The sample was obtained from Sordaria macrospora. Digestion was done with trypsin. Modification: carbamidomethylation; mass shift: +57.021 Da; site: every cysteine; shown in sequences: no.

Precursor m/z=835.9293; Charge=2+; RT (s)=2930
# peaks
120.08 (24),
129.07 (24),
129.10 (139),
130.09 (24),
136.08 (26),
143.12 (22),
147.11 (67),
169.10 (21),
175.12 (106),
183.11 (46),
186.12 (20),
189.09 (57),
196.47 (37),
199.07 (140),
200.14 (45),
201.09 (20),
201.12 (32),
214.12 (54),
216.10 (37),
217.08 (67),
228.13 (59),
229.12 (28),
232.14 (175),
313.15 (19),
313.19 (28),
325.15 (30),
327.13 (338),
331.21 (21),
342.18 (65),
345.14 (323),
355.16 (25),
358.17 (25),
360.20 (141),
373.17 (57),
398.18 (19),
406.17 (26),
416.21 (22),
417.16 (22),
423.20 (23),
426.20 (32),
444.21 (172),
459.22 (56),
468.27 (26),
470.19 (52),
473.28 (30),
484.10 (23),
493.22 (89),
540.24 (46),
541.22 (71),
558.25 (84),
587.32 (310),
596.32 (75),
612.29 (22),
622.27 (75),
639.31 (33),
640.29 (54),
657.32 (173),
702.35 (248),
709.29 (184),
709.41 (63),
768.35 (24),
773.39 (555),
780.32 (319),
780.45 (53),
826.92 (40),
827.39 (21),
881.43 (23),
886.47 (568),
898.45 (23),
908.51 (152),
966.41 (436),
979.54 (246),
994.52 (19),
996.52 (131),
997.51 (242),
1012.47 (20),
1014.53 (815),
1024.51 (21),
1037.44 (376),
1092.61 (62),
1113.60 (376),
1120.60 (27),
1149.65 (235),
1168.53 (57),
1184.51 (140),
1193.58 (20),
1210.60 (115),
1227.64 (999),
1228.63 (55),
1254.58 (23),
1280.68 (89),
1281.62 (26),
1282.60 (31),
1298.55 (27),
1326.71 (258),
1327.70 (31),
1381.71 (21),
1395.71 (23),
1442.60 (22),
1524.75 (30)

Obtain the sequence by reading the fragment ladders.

The precursor appears at m/z 835.9293 with charge 2+; its neutral mass is 1669.844 Da.

For the y series, read from the C-terminus and start from water plus a proton (19.018):
y1 175.12: +156.10 = R
y2 232.14: +57.02 = G
y3 360.20: +128.06 = Q
y4 473.28: +113.08 = L/I
y5 587.32: +114.04 = N
y6 702.35: +115.03 = D
y7 773.39: +71.04 = A
y8 886.47: +113.08 = L/I
y9 1014.53: +128.06 = Q
y10 1113.60: +99.07 = V
y11 1227.64: +114.04 = N
y12 1326.71: +99.07 = V
Last y ion to MH+: 344.14 = a gap of unknown composition

b series from the N-terminal end, starting value H+ (1.007):
b2 217.08: +216.07 = a gap, perhaps D + T, or E + S
b3 345.14: +128.06 = Q
b4 444.21: +99.07 = V
b5 558.25: +114.04 = N
b6 657.32: +99.07 = V

Sequence with mass gaps: [216.07 Da]QVNVQLADNLQGR. Each L may be isoleucine.

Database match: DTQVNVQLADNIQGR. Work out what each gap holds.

216.07 = DT (calculated 216.075)
Peptide mass: 1669.838 Da (calculated).

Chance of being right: 0.99
Identified fragments:
- 175.12: y1
- 232.14: y2
- 360.20: y3
- 473.28: y4
- 587.32: y5
- 702.35: y6
- 773.39: y7
- 886.47: y8
- 1014.53: y9
- 1113.60: y10
- 1227.64: y11
- 1326.71: y12
- 217.08: b2
- 345.14: b3
- 444.21: b4
- 558.25: b5
- 657.32: b6
- 996.52: y9-H2O
- 997.51: y9-NH3
- 199.07: b2-H2O
- 327.13: b3-H2O
- 426.20: b4-H2O
- 540.24: b5-H2O
- 541.22: b5-NH3
- 639.31: b6-H2O
- 640.29: b6-NH3
- 768.35: b7-NH3
- 881.43: b8-NH3
- 189.09: a2
- 416.21: a4
- 826.92: p-H2O^2+
- 186.12: internal-VN-CO
- 200.14: internal-QV-CO
- 214.12: internal-VN
- 228.13: internal-QV
- 313.19: internal-VNV
- 342.18: internal-QVN
Likely also present: LDSGNFAWASEGCTR, charge 2, m/z 835.86; its peaks: b2 229.12, y4 493.22, y6 709.29, y8 966.41, y9 1037.44, y10 1184.51